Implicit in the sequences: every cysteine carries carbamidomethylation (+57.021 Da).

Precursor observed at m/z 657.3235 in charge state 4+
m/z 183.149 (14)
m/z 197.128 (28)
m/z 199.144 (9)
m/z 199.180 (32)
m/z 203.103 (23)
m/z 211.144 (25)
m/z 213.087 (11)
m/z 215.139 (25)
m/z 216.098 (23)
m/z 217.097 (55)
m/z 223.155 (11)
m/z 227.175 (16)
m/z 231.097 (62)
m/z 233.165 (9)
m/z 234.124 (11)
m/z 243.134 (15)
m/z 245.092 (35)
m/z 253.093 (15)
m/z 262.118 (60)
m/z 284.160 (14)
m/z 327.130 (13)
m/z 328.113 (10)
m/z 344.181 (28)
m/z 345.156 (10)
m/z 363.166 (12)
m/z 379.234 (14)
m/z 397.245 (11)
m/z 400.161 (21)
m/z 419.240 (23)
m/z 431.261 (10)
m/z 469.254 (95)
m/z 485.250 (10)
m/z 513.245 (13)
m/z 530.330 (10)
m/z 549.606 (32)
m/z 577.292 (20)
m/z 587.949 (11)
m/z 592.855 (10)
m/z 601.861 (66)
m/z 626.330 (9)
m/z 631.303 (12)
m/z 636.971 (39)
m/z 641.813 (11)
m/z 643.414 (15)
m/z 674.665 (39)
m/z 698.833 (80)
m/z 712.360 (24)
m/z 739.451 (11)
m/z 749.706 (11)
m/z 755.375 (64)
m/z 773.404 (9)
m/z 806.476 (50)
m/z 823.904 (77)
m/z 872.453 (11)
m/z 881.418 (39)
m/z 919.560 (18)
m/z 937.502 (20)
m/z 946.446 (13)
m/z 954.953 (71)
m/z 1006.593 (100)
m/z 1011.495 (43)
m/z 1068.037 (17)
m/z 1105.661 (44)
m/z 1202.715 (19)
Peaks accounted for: {"419.240": "y3 +PFR", "937.502": "y7", "469.254": "y7 2+", "577.292": "y9 2+ +TD", "641.813": "y10 2+ +E", "698.833": "y11 2+ +N", "755.375": "y12 2+ +I", "823.904": "y13 2+ +H", "549.606": "y13 3+", "881.418": "y14 2+ +D", "587.949": "y14 3+", "954.953": "y15 2+ +F", "636.971": "y15 3+", "1011.495": "y16 2+ +I", "674.665": "y16 3+", "1068.037": "y17 2+ +I", "712.360": "y17 3+", "262.118": "b2 +FN", "363.166": "b3 +T", "773.404": "y6-NH3", "946.446": "y15-NH3 2+", "245.092": "b2-NH3", "345.156": "b3-H2O", "234.124": "a2", "199.180": "internal II-CO", "203.103": "internal TE-CO", "213.087": "internal TE-H2O", "215.139": "internal EI-CO", "216.098": "internal NT", "227.175": "internal II", "231.097": "internal TE", "243.134": "internal EI", "253.093": "internal DH", "344.181": "internal TEI", "400.161": "internal FDH", "513.245": "internal IFDH"}
Sequences that fit:
1. FNTEIIFDHINETDFSQRPFR (confidence 99%)
PTMs: none
Formula: C119H172N32O36
Monoisotopic mass: 2625.2612 Da
Precursor mass error: +1.4 ppm
Explained intensity: 65%
Protein match: Thioredoxin reductase (trxB, B6ENM9)
Residues the ladder does not order: F1-N2, T13-D14, F15-R18, P19-R21

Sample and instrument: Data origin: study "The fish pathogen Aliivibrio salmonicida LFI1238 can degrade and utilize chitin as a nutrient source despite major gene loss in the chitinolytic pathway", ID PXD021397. Sample origin: Aliivibrio salmonicida LFI1238. Recorded for this sample: strain: LFI1238; medium: minimal medium with 1% beta-chitin as sole carbon source; time: mid-exponential phase. Proteolysis: trypsin. Fragmentation by HCD; spectra measured on Q Exactive.